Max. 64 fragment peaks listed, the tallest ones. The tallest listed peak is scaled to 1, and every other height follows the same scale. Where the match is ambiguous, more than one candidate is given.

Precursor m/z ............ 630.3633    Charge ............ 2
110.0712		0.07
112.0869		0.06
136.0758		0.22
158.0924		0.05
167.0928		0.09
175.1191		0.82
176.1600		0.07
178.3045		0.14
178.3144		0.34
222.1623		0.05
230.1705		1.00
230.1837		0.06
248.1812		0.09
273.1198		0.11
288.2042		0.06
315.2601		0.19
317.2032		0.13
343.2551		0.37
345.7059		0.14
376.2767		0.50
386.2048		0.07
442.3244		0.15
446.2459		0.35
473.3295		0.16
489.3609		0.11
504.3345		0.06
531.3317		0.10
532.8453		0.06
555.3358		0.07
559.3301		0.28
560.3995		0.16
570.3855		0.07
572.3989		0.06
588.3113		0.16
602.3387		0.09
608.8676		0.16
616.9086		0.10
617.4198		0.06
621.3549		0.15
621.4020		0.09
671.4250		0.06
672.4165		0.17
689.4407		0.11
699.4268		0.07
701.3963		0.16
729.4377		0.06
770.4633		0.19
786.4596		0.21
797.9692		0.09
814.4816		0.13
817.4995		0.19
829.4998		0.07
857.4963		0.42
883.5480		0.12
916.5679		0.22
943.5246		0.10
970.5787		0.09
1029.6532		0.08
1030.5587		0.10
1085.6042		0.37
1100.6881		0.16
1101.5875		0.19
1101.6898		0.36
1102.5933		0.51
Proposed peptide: (+229.16)-SEILGGAIDR
ID confidence: confident
Error: +2.9 ppm
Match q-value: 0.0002
Order not shown by the fragments: none
Assigned peaks:
mz,ion
112.0869,R-NH3 immonium
158.0924,y1-NH3
175.1191,y1
230.1705,tag ion
273.1198,y2-NH3
317.2032,b1
386.2048,y3-NH3
446.2459,b2
531.3317,a3
559.3301,b3
588.3113,y6
621.3549,parent-H2O^2
672.4165,b4
701.3963,y7
729.4377,b5
786.4596,b6
814.4816,y8
829.4998,a7
857.4963,b7
943.5246,y9
970.5787,b8
1085.6042,b9

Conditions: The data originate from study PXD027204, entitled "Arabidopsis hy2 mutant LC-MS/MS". Species of origin: Arabidopsis thaliana. Sample details: strain: Col-4; material: seedlings; genotype: wild type; medium: half-strength Murashige and Skoog, 1% sucrose, agar; fraction: 5. Digestion: trypsin. MS instrument: Orbitrap Fusion Lumos | fragmentation: HCD.